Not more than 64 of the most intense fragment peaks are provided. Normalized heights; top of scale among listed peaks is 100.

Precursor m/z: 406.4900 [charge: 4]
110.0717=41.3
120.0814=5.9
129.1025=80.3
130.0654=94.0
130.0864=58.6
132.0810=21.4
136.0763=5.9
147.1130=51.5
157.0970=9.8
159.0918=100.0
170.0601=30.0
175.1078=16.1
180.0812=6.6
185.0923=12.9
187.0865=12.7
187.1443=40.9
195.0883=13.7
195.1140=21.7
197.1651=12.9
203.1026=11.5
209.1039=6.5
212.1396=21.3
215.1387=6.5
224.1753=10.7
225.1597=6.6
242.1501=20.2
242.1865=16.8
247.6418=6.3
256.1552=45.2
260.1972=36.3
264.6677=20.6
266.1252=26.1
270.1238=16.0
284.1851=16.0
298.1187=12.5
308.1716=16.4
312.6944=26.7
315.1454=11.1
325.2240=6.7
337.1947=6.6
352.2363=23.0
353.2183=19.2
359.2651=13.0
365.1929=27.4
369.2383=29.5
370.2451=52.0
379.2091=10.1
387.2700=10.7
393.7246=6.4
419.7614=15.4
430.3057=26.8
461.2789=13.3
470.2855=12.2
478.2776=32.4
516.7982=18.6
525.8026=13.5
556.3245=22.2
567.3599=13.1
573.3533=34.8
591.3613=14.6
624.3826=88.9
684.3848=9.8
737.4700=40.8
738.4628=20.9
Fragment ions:
- 147.1130: y1 +K
- 260.1972: y2 +L
- 359.2651: y3 +V
- 430.3057: y4 +A
- 567.3599: y5 +H
- 284.1851: y5++
- 624.3826: y6 +G
- 312.6944: y6++
- 737.4700: y7 +L
- 369.2383: y7++
- 419.7614: y8++ +T
- 470.2855: y9++ +T
- 242.1865: b2 +KL
- 370.2451: b3 +Q
- 556.3245: b4 +W
- 684.3848: b5 +Q
- 129.1025: y1-H2O
- 130.0864: y1-NH3
- 461.2789: y9-H2O++
- 525.8026: y10-NH3++
- 224.1753: b2-H2O
- 225.1597: b2-NH3
- 352.2363: b3-H2O
- 353.2183: b3-NH3
- 175.1078: int(TT-CO)
- 185.0923: int(TT-H2O)
- 187.1443: int(TL-CO)
- 195.0883: int(GH)
- 203.1026: int(TT)
- 209.1039: int(HA)
- 215.1387: int(TL)
- 242.1501: int(LQ)
- 266.1252: int(GHA)
- 308.1716: int(LGH)
- 315.1454: int(QW)
- 365.1929: int(GHAV)
- 379.2091: int(LGHA)
- 110.0717: imm. H
- 159.0918: imm. W
Proposed peptides:
1. KLQWQTTLGHAVLK, probability 99%
PTMs: none
Formula: C75H123N21O19
Theoretical neutral mass: 1621.9304 Da
Source protein: Cullin-4A (CUL4A, Q13619)
Observed mass: 1621.931 Da
Residues whose order the peaks leave open: K1-L2

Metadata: The sample derives from Homo sapiens. Proteins were proteolysed with trypsin. Fragmented by HCD.